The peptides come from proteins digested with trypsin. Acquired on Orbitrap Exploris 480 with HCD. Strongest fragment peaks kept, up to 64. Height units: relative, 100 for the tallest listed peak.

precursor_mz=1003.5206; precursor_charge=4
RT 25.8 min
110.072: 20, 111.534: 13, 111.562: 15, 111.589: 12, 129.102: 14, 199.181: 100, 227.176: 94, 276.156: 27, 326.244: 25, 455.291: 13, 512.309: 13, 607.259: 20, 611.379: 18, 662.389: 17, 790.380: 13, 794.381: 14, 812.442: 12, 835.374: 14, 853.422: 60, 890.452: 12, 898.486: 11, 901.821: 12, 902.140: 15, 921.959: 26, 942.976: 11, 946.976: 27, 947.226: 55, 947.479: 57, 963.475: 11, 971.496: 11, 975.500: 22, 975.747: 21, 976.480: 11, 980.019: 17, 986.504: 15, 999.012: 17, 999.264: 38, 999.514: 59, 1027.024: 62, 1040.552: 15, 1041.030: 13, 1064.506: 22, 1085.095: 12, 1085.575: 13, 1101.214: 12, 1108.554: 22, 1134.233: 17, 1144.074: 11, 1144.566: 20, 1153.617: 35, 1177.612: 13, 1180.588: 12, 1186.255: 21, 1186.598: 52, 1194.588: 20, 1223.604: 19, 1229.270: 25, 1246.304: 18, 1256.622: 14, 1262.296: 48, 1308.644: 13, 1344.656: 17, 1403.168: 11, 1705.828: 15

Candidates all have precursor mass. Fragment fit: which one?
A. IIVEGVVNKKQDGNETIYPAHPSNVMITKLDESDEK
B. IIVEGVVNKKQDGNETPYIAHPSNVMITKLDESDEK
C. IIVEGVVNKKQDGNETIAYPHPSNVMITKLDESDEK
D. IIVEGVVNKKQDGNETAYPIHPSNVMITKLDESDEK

D: IIVEGVVNKKQDGNETAYPIHPSNVMITKLDESDEK. Matched b and y ions stand at 28 for A, 28 for B, 28 for C and 32 for D.

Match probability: 99%
Labelled peaks:
| m/z | ion |
|---|---|
| 110.072 | imm(H) |
| 129.102 | y1-H2O |
| 199.181 | a2 |
| 227.176 | b2 |
| 276.156 | y2 |
| 326.244 | b3 |
| 455.291 | b4 |
| 512.309 | b5 |
| 607.259 | y5 |
| 611.379 | b6 |
| 662.389 | b12(2+) |
| 812.442 | b15(2+) |
| 835.374 | y7 |
| 853.422 | y15(2+) |
| 898.486 | b17(2+) |
| 901.821 | b25(3+) |
| 921.959 | y16(2+) |
| 946.976 | y34(4+) |
| 947.226 | y34(4+) iso1 |
| 947.479 | y34(4+) iso2 |
| 963.475 | y8 |
| 971.496 | b18-NH3(2+) |
| 980.019 | b18(2+) |
| 999.012 | p-H2O(4+) |
| 999.264 | p-NH3(4+) |
| 999.514 | p-NH3(4+) iso1 |
| 1027.024 | y18(2+) |
| 1064.506 | y9 |
| 1085.095 | b20(2+) |
| 1101.214 | y29(3+) |
| 1108.554 | y19(2+) |
| 1134.233 | y30(3+) |
| 1144.074 | y20(2+) |
| 1144.566 | y20(2+) iso1 |
| 1153.617 | b21(2+) |
| 1177.612 | y10 |
| 1186.255 | y32(3+) |
| 1186.598 | y32(3+) iso1 |
| 1194.588 | y21(2+) |
| 1229.270 | y33(3+) |
| 1262.296 | y34(3+) |
| 1308.644 | y11 |
| 1344.656 | y24(2+) |
| 1705.828 | y15 |